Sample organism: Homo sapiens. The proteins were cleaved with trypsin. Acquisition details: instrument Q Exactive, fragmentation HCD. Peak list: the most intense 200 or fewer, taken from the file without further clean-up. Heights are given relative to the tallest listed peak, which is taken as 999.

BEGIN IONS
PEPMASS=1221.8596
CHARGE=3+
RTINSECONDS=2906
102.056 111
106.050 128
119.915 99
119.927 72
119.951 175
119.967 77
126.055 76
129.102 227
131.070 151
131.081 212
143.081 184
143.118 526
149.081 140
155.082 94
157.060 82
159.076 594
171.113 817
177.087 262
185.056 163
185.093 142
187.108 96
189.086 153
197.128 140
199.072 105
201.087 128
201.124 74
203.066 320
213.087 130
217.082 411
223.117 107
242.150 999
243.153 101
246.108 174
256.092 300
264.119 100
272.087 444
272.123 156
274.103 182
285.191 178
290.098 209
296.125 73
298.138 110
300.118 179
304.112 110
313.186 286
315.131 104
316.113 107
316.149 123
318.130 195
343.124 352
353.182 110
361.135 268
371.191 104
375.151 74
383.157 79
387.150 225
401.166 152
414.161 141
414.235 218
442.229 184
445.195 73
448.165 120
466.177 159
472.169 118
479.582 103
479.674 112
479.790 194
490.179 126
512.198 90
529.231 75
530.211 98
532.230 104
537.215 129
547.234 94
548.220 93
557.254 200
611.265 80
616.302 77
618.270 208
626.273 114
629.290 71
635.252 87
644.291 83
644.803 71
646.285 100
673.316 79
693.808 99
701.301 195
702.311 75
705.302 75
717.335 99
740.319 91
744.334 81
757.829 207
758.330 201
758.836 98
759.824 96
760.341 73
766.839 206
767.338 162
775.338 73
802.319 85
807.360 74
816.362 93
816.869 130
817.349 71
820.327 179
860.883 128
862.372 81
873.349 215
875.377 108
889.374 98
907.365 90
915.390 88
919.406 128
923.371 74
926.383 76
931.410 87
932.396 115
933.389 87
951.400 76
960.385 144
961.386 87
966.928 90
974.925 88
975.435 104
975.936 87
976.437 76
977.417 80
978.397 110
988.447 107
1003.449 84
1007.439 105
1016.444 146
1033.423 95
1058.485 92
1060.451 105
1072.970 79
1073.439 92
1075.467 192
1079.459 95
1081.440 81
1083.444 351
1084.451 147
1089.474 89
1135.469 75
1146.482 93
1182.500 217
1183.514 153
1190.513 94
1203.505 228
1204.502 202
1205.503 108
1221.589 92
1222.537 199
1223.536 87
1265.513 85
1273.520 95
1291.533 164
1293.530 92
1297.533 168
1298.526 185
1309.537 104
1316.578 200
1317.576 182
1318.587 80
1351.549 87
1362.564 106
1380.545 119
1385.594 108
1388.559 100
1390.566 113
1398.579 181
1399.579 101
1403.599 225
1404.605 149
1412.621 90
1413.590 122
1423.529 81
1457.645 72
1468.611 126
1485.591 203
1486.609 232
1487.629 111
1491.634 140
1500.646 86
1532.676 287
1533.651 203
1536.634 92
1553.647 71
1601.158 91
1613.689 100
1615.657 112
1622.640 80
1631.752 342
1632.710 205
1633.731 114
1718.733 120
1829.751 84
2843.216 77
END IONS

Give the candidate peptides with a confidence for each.
GLAAEDSGGDSKDLSEVSETTESTDVKDSSEASDSAS (0.99)

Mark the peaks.
Imm-E 102.056 | y1 106.050 | AA internal 143.081 | a2 143.118 | y2-H2O 159.076 | b2 171.113 | y2 177.087 | DS-H2O internal 185.056 | VS internal 187.108 | ST internal 189.086 | SE-H2O internal 199.072 | AE internal 201.087 | LS internal 201.124 | DS internal 203.066 | SE internal 217.082 | b3 242.150 | b3 isotope 243.153 | y3-H2O 246.108 | ASD-H2O internal 256.092 | y3 264.119 | DSS-H2O internal 272.087 | AAE internal 272.123 | ASD internal 274.103 | a4 285.191 | DSS internal 290.098 | DLS-H2O internal 298.138 | SET-H2O internal 300.118 | STD internal 304.112 | b4 313.186 | AED internal 316.113 | DLS internal 316.149 | SET internal 318.130 | y4-H2O 361.135 | SSEA internal 375.151 | AAED internal 387.150 | a5 414.235 | b5 442.229 | DLSE internal 445.195 | y5-H2O 448.165 | y5 466.177 | y6 537.215 | b6 557.254 | b7-H2O 626.273 | b7 644.291 | a8 673.316 | b15-NH3++ 693.808 | b8 701.301 | b9-H2O 740.319 | b16-H2O++ 757.829 | b16-H2O++ isotope 758.330 | b16-H2O++ 2nd isotope 758.836 | b16++ 766.839 | b16++ isotope 767.338 | b17-H2O++ 807.360 | b17++ 816.362 | b17++ isotope 816.869 | b10 873.349 | b19-H2O++ 915.390 | a11 932.396 | b11 960.385 | b11 isotope 961.386 | b20++ 974.925 | b20++ isotope 975.435 | b20++ 2nd isotope 975.936 | b20++ 3rd isotope 976.437 | b21-H2O++ 1016.444 | y11 1083.444 | y11 isotope 1084.451 | y12 1182.500 | y12 isotope 1183.514 | b13 1203.505 | b13 isotope 1204.502 | b13 2nd isotope 1205.503 | y13 1297.533 | y13 isotope 1298.526 | b14 1316.578 | b14 isotope 1317.576 | b14 2nd isotope 1318.587 | b15-H2O 1385.594 | y14 1398.579 | y14 isotope 1399.579 | b28-H2O++ 1403.599 | b28++ 1412.621 | y15-NH3 1468.611 | y15 1485.591 | b16 1532.676 | b17 1631.752

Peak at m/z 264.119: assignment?
For m/z 264.119, the assignment is y3: the last 3 residues (SAS), charge 1+.

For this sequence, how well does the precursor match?
The calculated m/z is 1221.8594, so the error is +0.2 ppm.

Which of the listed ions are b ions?
b2, b3, b4, b5, b6, b7, b8, b10, b11, b13, b14, b16, b17, b20 and b28.